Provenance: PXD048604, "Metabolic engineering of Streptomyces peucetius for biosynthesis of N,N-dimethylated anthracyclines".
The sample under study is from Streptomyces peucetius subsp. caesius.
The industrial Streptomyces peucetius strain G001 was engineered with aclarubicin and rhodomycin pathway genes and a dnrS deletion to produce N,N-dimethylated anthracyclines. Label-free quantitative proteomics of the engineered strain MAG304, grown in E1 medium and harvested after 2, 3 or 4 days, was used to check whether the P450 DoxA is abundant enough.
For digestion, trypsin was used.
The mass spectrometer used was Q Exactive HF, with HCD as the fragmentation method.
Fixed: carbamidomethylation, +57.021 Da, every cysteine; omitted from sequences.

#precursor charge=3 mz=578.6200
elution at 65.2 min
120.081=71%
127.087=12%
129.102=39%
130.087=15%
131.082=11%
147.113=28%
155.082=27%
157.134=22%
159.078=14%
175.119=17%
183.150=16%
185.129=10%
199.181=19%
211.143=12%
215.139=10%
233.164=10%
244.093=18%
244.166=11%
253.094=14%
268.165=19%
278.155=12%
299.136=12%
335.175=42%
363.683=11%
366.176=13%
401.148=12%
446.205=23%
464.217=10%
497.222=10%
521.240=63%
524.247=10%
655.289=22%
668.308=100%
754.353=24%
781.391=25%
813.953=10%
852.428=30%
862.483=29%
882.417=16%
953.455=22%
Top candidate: GTLDHMVQALFGEGMK
Probability: 0.99
Modified residues: none; Formula: C75H120N20O23S2; Theoretical neutral mass: 1732.8277 Da; Share of listed intensity explained: 77%; Cleavages seen: 12 of 15; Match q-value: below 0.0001; Precursor neutral mass: 1732.838 Da; Residues the ladder does not order: G1-T2, L3-H5
Ion assignments: y1 +K (147.113); y2 +M (278.155); y3 +G (335.175); y4 +E (464.217); y5 +G (521.240); y6 +F (668.308); y7 +L (781.391); y8 +A (852.428); b2 +GT (159.078); b5 +LDH (524.247); b6 +M (655.289); b7 +V (754.353); b8 +Q (882.417); b9 +A (953.455); y1-H2O (129.102); y1-NH3 (130.087); y4-H2O (446.205); a2 (131.082); a3 (244.166); int. AL-CO (157.134); int. AL (185.129); int. TL (215.139); int. GEG (244.093); int. DH (253.094); int. LDH (366.176); int. LDHM (497.222); immonium F (120.081)